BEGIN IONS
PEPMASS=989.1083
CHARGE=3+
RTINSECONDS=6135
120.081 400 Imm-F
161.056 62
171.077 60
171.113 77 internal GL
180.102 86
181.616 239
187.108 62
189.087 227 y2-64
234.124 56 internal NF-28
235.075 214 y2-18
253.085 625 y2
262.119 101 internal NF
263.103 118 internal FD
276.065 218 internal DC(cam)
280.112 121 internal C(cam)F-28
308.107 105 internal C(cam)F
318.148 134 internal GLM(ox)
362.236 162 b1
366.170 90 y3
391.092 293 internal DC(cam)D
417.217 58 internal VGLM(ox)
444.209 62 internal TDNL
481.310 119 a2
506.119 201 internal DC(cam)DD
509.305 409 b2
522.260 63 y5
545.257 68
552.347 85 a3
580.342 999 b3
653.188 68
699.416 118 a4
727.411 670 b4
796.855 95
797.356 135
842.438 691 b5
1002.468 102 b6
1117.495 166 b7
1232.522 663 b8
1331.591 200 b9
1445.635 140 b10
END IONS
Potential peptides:
1. (tmtpro)-GFAFDC(cam)DDVNFTTDNLC(cam)FVGLM(ox)S: 99%
Elemental formula: C123[13C]7H190N28[15N]2O43S3; Theoretical neutral mass: 2964.2941 Da; From protein: Sodium/potassium-transporting ATPase subunit alpha-3 (Atp1a3, Q6PIC6); Precursor neutral mass: 2964.303 Da; Residues whose order the peaks leave open: F11-F18, V19-G20, M22-S23

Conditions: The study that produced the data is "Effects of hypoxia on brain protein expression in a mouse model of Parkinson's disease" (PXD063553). The sample was obtained from Mus musculus. The digest was prepared with trypsin. Fragmented using HCD.